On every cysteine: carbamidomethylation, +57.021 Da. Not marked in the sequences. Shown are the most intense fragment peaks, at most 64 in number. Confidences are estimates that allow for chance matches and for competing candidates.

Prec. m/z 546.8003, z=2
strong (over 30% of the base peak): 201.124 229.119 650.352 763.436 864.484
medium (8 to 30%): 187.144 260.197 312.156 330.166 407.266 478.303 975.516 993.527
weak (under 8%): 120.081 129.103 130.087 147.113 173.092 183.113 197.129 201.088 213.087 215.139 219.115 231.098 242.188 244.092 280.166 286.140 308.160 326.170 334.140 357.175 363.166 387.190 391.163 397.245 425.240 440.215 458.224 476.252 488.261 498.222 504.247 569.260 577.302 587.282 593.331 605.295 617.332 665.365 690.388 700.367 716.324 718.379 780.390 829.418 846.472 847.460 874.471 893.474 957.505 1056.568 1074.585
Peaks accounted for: y1 at 147.113, y2 at 260.197, y3 at 407.266, y4 at 478.303, y5 at 593.331, y6 at 650.352, y7 at 763.436, y8 at 864.484, y9 at 993.527, b2 at 229.119, b3 at 330.166, y1-H2O at 129.103, y1-NH3 at 130.087, y2-H2O at 242.188, y8-H2O at 846.472, y8-NH3 at 847.460, y9-H2O at 975.516, y9-H2O²⁺ at 488.261, b3-H2O at 312.156, b4-H2O at 425.240, a2 at 201.124, internal TL-CO at 187.144, internal TL-H2O at 197.129, internal ET-H2O at 213.087, internal TL at 215.139, internal AF at 219.115, internal ET at 231.098, internal GDA at 244.092, internal LGD at 286.140, internal DAF at 334.140, internal LGDA at 357.175, internal TLGD at 387.190, internal GDAF at 391.163, imm F at 120.081
ID: VETLGDAFLK
Confidence: 99%
Could also be: none
Modified residues: none | Elemental formula: C50H81N11O16 | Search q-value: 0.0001 | Order not fixed by the main ion series: none

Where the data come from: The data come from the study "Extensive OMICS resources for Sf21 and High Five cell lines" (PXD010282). The study covers Spodoptera frugiperda and Trichoplusia ni. Sample conditions: strain: High Five; material: cells; extract: tryptic peptides, high pH reversed-phase prefractionated; method: MaxQuant Andromeda peak list, HCD FTMS. The digesting enzyme was trypsin. These are deconvoluted peaks, so an ion of higher charge, the precursor included, can appear at its 1+ m/z.